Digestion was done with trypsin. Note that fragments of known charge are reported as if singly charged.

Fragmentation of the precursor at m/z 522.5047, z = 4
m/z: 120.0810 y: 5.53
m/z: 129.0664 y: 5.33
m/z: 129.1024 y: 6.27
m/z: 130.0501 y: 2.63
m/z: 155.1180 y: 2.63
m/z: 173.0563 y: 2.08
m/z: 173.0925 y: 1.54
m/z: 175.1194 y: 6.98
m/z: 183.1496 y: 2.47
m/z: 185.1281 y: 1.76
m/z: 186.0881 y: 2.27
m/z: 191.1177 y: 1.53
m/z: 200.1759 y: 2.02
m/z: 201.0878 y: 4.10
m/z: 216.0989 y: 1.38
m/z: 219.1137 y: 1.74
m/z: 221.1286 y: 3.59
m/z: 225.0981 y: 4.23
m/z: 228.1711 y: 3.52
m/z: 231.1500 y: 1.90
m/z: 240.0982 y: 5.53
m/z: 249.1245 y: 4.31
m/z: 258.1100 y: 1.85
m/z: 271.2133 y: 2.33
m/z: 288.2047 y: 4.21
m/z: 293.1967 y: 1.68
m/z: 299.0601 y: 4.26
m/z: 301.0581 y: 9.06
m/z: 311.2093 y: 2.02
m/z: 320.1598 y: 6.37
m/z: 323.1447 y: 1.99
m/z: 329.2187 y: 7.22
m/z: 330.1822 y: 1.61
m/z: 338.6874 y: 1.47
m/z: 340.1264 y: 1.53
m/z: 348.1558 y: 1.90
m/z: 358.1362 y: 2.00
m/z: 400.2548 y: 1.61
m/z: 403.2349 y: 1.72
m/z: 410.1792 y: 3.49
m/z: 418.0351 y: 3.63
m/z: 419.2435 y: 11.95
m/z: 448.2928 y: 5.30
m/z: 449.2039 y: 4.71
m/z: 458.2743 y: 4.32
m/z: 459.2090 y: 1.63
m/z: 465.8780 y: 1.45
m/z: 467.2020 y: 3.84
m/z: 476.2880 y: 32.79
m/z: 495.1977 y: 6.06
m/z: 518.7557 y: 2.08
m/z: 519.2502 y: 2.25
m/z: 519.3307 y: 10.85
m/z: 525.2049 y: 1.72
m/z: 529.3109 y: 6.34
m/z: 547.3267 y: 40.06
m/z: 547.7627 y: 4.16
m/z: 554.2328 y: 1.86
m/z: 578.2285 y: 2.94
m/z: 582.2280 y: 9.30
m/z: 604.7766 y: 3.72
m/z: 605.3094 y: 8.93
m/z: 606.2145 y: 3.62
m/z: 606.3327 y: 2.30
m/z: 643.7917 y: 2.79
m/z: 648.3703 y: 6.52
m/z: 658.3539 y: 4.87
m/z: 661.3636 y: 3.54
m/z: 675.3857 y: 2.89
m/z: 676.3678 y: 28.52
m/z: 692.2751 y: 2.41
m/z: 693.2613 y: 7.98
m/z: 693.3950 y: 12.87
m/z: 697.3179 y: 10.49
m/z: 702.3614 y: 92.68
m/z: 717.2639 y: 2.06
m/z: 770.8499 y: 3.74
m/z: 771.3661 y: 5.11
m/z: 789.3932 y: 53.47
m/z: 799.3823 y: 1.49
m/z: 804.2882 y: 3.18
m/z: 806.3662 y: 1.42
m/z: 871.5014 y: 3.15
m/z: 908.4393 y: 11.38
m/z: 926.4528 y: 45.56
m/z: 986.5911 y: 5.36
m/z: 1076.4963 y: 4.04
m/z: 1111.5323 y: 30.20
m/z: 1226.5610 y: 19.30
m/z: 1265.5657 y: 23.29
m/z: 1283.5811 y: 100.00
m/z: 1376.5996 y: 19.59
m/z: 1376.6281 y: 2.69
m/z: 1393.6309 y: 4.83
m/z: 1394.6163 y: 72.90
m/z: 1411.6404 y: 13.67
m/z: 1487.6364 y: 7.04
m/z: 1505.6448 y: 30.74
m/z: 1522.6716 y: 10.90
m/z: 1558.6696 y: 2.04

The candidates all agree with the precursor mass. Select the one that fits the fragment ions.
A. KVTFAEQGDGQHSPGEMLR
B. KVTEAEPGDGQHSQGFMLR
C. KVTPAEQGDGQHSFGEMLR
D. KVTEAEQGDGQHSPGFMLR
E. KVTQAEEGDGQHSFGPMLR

A
A count of matched b and y ions gives 19 for A, 5 for B, 8 for C, 5 for D and 5 for E.

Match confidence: high
Peak annotations: 175.1194: y1+, 288.2047: y2+, 419.2435: y3+, 605.3094: y5+, 702.3614: y6+, 789.3932: y7+, 926.4528: y8+, 1111.5323: y10+, 1226.5610: y11+, 1283.5811: y12+, 1411.6404: y13+, 770.8499: y14++, 806.3662: y15++, 228.1711: b2+, 329.2187: b3+, 476.2880: b4+, 547.3267: b5+, 676.3678: b6+, 338.6874: b6++, 908.4393: y8-H2O+, 518.7557: y9-H2O++, 519.2502: y9-NH3++, 547.7627: y10-NH3++, 604.7766: y11-H2O++, 1265.5657: y12-H2O+, 1393.6309: y13-H2O+, 1394.6163: y13-NH3+, 697.3179: y13-H2O++, 311.2093: b3-H2O+, 458.2743: b4-H2O+, 529.3109: b5-H2O+, 658.3539: b6-H2O+, 200.1759: a2+, 448.2928: a4+, 519.3307: a5+, 648.3703: a6+, 173.0563: GD internal, 173.0925: AE-CO internal, 186.0881: QG internal, 191.1177: FA-CO internal, 201.0878: AE internal, 219.1137: FA internal, 221.1286: TF-CO internal, 225.0981: HS internal, 240.0982: EQ-H2O internal, 249.1245: TF internal, 258.1100: EQ internal, 320.1598: TFA internal, 323.1447: GQH internal, 348.1558: FAE internal, 358.1362: QGDG internal, 410.1792: GQHS internal, 449.2039: TFAE internal, 120.0810: imm F